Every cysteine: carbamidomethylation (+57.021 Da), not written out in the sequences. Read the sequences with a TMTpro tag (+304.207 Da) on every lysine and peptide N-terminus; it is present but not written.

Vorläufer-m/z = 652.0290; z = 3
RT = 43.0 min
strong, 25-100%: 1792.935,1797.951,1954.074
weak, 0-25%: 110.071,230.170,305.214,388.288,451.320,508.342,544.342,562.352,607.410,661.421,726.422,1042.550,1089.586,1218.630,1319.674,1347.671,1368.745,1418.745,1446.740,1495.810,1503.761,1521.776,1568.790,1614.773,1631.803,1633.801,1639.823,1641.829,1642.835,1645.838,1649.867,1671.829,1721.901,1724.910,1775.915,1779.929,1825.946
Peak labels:
m/z 451.320: y1 +K
m/z 508.342: y2 +G
m/z 607.410: y3 +V
m/z 1089.586: b6
m/z 1218.630: b7 +E
m/z 1347.671: b8 +E
m/z 1446.740: b9 +V
m/z 1503.761: b10 +G
m/z 1319.674: a8
m/z 1418.745: a9
m/z 1954.074: p
m/z 305.214: whole tag
Leading candidate: QLREEEEEVGK
Confidence in the match: 0.90
Calculated monoisotopic mass: 1953.0664 Da; Precursor mass error: -0.6 ppm; Matched intensity: 35%; Cleavages seen: 5 of 10; Protein match: Coiled-coil domain containing 12 (Predicted), isoform CRA_a (Ccdc12, A6I3G1); Location: 43-53; Taxon: Rattus norvegicus; Measured neutral mass: 1953.065 Da

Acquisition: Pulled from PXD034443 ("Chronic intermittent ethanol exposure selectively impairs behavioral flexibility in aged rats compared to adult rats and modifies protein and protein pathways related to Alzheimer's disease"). Organism of origin: Rattus norvegicus. enzyme=trypsin. MS instrument: Q Exactive HF.